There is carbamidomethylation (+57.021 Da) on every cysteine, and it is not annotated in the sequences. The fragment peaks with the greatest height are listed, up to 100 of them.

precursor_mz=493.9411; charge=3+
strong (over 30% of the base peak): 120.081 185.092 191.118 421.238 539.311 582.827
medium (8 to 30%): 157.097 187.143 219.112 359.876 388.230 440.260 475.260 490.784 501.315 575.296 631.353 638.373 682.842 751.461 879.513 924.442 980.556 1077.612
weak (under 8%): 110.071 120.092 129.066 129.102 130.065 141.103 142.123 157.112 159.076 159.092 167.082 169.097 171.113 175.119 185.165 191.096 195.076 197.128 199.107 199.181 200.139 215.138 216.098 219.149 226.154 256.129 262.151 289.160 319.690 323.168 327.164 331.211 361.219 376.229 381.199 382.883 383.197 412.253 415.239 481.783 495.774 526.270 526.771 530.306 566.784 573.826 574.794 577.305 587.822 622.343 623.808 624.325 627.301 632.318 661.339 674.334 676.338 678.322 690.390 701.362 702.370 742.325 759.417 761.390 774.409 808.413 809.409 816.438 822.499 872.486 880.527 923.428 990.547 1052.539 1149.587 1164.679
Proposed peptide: FAPSPTGALHIGGVR [99%]
Formula: C67H106N20O18
Explained intensity: 70%
Bond coverage: 12 of 14
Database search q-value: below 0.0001
Stretches of unproven order: F1-A2, G13-V14
Peak assignments: 175.119 -> y1, 331.211 -> y3, 388.230 -> y4, 501.315 -> y5, 638.373 -> y6, 319.690 -> y6(2+), 751.461 -> y7, 376.229 -> y7(2+), 822.499 -> y8, 879.513 -> y9, 440.260 -> y9(2+), 980.556 -> y10, 490.784 -> y10(2+), 1077.612 -> y11, 539.311 -> y11(2+), 582.827 -> y12(2+), 631.353 -> y13(2+), 421.238 -> y13(3+), 219.112 -> b2, 1149.587 -> b12, 575.296 -> b12(2+), 481.783 -> y10-H2O(2+), 530.306 -> y11-H2O(2+), 573.826 -> y12-H2O(2+), 622.343 -> y13-H2O(2+), 191.118 -> a2, 129.066 -> int(GA), 129.102 -> int(GV-CO), 141.103 -> int(AP-CO), 157.097 -> int(GV), 159.076 -> int(TG), 167.082 -> int(PS-H2O), 169.097 -> int(AP), 171.113 -> int(IG), 185.092 -> int(PS), 199.107 -> int(PT), 256.129 -> int(APS), 327.164 -> int(PTGA), 577.305 -> int(PTGALH), 110.071 -> imm. H, 120.081 -> imm. F
Likely also present: ITNPKDFWNVSR, 3+, precursor 492.92. Ions: 215.138 -> b2, 262.151 -> y2, 361.219 -> y3, 475.260 -> y4, 661.339 -> y5, 808.413 -> y6

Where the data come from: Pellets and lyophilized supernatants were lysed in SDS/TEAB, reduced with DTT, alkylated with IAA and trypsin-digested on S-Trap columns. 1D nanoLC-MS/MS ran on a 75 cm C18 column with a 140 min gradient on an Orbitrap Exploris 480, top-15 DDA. The digesting enzyme was trypsin. Spectra were acquired by HCD fragmentation; the instrument was Orbitrap Exploris 480.